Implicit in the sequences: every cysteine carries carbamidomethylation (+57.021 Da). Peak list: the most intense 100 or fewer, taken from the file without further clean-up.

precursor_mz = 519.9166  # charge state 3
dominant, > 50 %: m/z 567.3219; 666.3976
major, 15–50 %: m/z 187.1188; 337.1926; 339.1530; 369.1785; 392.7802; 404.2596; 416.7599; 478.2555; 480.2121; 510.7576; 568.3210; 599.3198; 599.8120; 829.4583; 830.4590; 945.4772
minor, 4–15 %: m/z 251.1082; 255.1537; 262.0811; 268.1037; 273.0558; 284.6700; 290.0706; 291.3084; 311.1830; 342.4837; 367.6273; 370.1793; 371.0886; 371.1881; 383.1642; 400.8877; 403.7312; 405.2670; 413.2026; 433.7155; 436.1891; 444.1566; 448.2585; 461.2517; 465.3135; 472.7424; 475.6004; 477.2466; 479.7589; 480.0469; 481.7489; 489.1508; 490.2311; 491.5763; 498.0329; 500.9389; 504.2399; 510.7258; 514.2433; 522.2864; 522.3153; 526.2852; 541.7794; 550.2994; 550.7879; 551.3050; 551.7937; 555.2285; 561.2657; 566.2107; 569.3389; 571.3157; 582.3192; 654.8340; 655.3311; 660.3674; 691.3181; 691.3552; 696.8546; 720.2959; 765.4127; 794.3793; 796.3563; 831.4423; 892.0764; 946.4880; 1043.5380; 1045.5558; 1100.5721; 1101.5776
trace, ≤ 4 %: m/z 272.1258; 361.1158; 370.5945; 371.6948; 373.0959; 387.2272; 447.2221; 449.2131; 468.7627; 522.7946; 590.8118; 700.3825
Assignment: ACEPGVDYVYKTR (firm, 99%)
PTMs: only the fixed ones
Error: -0.9 ppm
Intensity explained: 38%
Neutral mass: 1556.728 Da
Order not shown by the fragments: A1-E3, K11-R13
What each peak is:
m/z 272.1258: internal GVD
m/z 361.1158: b3
m/z 369.1785: internal PGVD
m/z 370.1793: internal PGVD M+1
m/z 387.2272: y3-NH3
m/z 404.2596: y3
m/z 405.2670: y3 M+1
m/z 444.1566: internal CEPG
m/z 472.7424: y7²⁺
m/z 514.2433: prec-NH3³⁺
m/z 522.2864: y8²⁺
m/z 541.7794: y9-H2O²⁺
m/z 550.2994: y4-NH3
m/z 550.7879: y9²⁺
m/z 567.3219: y4
m/z 568.3210: y4 M+1
m/z 590.8118: y10-NH3²⁺
m/z 599.3198: y10²⁺
m/z 654.8340: y11-H2O²⁺
m/z 655.3311: y11-NH3²⁺
m/z 666.3976: y5
m/z 829.4583: y6
m/z 830.4590: y6 M+1
m/z 1043.5380: y8
m/z 1100.5721: y9
m/z 1101.5776: y9 M+1

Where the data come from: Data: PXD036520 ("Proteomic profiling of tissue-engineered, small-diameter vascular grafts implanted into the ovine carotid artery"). Organism: Ovis aries. Proteins were cut into peptides with trypsin. Instrument used: timsTOF Pro.